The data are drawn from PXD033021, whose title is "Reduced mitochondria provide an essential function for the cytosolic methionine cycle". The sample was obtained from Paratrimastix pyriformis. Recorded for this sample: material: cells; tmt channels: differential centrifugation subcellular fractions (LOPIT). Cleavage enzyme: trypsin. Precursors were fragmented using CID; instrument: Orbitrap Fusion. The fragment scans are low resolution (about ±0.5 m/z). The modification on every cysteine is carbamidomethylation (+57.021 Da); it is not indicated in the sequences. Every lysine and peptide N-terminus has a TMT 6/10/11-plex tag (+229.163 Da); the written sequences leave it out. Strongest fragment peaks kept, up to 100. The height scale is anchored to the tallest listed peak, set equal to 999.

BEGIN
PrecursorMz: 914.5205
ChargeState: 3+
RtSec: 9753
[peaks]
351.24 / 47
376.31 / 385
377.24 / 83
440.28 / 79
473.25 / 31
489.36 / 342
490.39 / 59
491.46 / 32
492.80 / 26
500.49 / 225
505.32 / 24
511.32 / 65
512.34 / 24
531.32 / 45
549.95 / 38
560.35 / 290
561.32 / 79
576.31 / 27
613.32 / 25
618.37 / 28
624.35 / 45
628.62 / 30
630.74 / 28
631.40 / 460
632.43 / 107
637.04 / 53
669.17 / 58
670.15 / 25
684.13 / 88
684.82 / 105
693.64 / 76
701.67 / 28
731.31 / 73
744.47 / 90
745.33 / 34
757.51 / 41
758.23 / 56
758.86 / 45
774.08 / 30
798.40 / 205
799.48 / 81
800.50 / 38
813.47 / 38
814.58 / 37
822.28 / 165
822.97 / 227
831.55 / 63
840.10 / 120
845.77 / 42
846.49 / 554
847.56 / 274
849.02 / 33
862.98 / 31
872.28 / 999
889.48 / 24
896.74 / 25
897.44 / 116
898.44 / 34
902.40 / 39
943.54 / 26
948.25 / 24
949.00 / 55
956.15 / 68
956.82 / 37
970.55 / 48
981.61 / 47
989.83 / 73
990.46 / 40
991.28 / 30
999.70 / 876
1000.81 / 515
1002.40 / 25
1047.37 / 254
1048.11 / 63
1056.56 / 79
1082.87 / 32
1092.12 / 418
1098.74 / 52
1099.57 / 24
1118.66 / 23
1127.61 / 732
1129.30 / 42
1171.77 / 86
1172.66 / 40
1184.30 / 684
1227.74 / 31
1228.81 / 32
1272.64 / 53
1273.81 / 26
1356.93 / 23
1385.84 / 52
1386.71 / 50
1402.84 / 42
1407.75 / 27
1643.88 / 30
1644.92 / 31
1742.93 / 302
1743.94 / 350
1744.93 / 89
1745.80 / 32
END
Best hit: TSLSLDPPMTLEEVPASIAALK
Confidence: firm
Mods: only the fixed ones
Chemical formula: C117[13C]8H211N25[15N]2O38S
Monoisotopic mass: 2740.5338 Da
Matched intensity: 56%
Bond coverage: 16 of 21
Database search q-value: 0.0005
Precursor neutral mass: 2740.540 Da
Specificity: one end was not made by the enzyme
Assigned peaks:
y1+: 376.31
y1+ M+1: 377.24
y2+: 489.36
y2+ M+1: 490.39
y8++: 500.49
b3+: 531.32
y3+: 560.35
y3+ M+1: 561.32
b4+: 618.37
y4+: 631.40
y4+ M+1: 632.43
b11-H2O++ or b11-NH3++: 684.82
y5+: 744.47
y5+ M+1: 745.33
b13++: 822.28
y6+: 831.55
b6+: 846.49
b6+ M+1: 847.56
b14++: 872.28
b7+: 943.54
b16++: 956.15
y8-H2O+: 981.61
y8+ or b17++: 999.70
b18-H2O++: 1047.37
y9+: 1098.74
y9+ M+1: 1099.57
b9+: 1171.77
b9+ M+1: 1172.66
y10+: 1227.74
b10+: 1272.64
b10+ M+1: 1273.81
y11+: 1356.93
b11+: 1385.84
b11+ M+1: 1386.71
b13+: 1643.88
b13+ M+1: 1644.92
b14+: 1742.93
b14+ M+1: 1743.94